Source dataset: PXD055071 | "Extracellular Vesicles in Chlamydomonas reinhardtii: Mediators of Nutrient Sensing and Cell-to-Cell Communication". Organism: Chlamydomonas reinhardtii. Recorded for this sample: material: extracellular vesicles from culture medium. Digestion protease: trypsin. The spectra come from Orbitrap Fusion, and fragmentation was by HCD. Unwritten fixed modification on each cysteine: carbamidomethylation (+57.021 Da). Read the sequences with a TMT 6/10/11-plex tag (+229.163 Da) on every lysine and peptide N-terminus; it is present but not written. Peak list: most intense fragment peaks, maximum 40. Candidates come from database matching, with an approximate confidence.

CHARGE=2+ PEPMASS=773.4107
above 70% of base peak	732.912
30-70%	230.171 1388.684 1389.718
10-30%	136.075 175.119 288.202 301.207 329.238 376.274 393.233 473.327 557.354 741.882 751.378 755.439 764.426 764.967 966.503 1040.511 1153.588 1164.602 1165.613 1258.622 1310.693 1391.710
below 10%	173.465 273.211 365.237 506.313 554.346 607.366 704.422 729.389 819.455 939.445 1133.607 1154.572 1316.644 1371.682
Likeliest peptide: YITTSGNYEIR
Est. probability: 99%
PTMs: only the fixed ones | Chemical formula: C66[13C]4H109N16[15N]O22 | Mass error: +2.0 ppm | Share of listed intensity explained: 35% | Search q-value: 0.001 | Source protein: Uncharacterized protein (CHLRE_06g262250v5, A8HXA2) | Location: 413-423 | Neutral mass: 1544.807 Da | Order taken from the database: T4-S5, G6-N7, Y8-E9
Fragment ions:
| m/z | ion |
|---|---|
| 230.17 | cleaved tag |
| 1258.62 | b9 |
| 393.23 | b1 |
| 1153.59 | y10 |
| 1040.51 | y9 |
| 175.12 | y1 |
| 288.20 | y2 |
| 751.38 | y6 |
| 966.50 | b7 |
| 136.08 | imm(Y) |
| 939.45 | y8 |
| 365.24 | a1 |
| 607.37 | b3 |
| 506.31 | b2 |
| 1371.68 | b10 |